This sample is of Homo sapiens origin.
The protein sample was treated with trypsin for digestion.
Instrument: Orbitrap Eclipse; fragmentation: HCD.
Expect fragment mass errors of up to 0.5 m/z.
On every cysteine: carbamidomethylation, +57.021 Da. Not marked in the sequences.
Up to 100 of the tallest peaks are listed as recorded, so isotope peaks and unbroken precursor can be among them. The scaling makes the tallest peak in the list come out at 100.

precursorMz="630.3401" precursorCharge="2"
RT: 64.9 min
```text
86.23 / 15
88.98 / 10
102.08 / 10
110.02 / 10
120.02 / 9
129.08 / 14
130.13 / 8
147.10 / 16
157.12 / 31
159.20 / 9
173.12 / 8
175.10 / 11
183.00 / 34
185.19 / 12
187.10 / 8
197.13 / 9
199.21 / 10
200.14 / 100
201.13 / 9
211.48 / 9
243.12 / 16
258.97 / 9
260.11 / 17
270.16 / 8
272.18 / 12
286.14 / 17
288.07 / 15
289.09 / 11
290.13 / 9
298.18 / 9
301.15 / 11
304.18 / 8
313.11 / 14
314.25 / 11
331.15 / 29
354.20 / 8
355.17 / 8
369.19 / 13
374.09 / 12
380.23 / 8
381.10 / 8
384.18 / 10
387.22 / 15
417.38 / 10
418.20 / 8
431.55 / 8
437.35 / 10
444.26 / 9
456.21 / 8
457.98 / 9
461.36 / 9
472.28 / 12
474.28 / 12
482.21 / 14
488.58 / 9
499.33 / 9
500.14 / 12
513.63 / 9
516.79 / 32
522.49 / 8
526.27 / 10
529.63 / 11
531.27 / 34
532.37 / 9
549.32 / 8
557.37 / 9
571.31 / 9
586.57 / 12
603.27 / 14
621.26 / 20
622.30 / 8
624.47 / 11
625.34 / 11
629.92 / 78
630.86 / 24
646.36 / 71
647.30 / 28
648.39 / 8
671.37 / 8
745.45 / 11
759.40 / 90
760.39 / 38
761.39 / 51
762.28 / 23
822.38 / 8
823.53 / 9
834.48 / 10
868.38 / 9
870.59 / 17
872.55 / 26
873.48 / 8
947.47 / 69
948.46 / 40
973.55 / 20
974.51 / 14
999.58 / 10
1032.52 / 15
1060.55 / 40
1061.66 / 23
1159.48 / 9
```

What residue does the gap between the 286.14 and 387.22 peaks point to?
Peak-to-peak difference 101.08; matches threonine (T), residue mass 101.05.

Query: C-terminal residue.
Arginine, i.e. R.

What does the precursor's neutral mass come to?
Subtract 1.00728 from the m/z and multiply the result by 2: 1258.666 Da.

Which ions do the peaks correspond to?
102.08 (a1); 157.12 (y1-H2O); 175.10 (y1); 272.18 (y2-NH3); 286.14 (b2); 369.19 (b3-H2O); 387.22 (b3); 621.26 (parent-H2O++); 646.36 (y5); 647.30 (y5 isotope); 745.45 (y6); 872.55 (b7)

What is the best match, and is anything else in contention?
ERTKVEEVNR
How sure: 98%

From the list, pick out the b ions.
b2, b3 and b7.

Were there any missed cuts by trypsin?
2: after R2 and K4.

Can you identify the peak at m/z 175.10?
The peak at m/z 175.10 comes from y1, that is, the last residue (R), charge 1+.

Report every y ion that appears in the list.
y1, y5 and y6.